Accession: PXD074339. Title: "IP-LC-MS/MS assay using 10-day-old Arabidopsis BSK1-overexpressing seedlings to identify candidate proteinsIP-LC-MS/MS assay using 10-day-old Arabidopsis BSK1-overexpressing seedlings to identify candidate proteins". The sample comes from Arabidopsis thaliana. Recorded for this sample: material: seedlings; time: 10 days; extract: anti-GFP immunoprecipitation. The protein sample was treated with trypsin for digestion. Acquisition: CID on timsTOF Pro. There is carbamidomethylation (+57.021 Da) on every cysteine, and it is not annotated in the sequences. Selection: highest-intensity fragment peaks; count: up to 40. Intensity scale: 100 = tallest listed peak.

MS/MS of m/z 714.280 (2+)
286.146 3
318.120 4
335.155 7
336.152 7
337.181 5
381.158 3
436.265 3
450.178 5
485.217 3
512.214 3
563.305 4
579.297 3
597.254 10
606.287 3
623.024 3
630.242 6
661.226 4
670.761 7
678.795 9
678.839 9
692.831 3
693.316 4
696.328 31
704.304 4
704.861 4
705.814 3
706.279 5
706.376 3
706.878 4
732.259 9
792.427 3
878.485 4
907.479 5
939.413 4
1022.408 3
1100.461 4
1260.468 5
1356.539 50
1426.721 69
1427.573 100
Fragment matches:
| m/z | ion |
|---|---|
| 335.155 | y2 |
| 450.178 | y3 |
| 597.254 | y4 |
| 696.328 | y5 |
| 939.413 | y7 |
| 630.242 | y9++ |
| 1356.539 | y10 |
| 732.259 | b6 |
| 1427.573 | precursor |
Call: APCCNEVFDCR
Reliability: 99%
Theoretical neutral mass: 1426.5428 Da
Matched intensity: 53%
Backbone bonds with an ion: 7 of 10
Precursor neutral mass: 1426.545 Da